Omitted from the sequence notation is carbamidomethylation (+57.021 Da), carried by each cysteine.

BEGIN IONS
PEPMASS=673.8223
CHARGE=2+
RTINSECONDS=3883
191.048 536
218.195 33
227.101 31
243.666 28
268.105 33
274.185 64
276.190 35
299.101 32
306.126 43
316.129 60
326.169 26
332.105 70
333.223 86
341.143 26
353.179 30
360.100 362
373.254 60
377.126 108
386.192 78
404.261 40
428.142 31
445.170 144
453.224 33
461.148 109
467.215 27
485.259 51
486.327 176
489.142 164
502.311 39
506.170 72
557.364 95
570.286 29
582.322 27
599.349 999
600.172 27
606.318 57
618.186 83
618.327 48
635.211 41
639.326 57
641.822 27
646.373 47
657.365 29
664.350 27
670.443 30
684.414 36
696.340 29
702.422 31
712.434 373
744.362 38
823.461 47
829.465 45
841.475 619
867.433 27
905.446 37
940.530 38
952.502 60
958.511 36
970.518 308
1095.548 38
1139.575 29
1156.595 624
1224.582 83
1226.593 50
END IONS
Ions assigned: 191.048 b1, 227.101 internal PE, 274.185 y2, 316.129 internal WE, 326.169 internal PEV, 373.254 y3, 377.126 b2, 445.170 internal WEE, 506.170 b3, 570.286 y9-17^2, 582.322 y5-17, 599.349 y5, 635.211 b4, 641.822 p-64^2, 712.434 y6, 823.461 y7-18, 841.475 y7, 952.502 y8-18, 970.518 y8, 1139.575 y9-17, 1156.595 y9
Potential peptides:
1) (+43.01)-M(+15.99)WEELPEVVR	99%
Mods: carbamylation on the N-terminus and oxidation on M1; Monoisotopic mass: 1345.6336 Da; Precursor error: -2.7 ppm; Explained intensity: 63%; Bond coverage: 7 of 9; Protein's organism: Homo sapiens

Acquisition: The biological material was derived from Homo sapiens. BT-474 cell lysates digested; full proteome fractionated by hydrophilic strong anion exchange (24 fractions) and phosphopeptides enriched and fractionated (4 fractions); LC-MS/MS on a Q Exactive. Conditions of this sample: strain: BT-474; material: cultured breast cancer cells; extract: full proteome, hydrophilic strong anion exchange fractionation; fraction: 22. Protease used: trypsin. Dissociation method: HCD.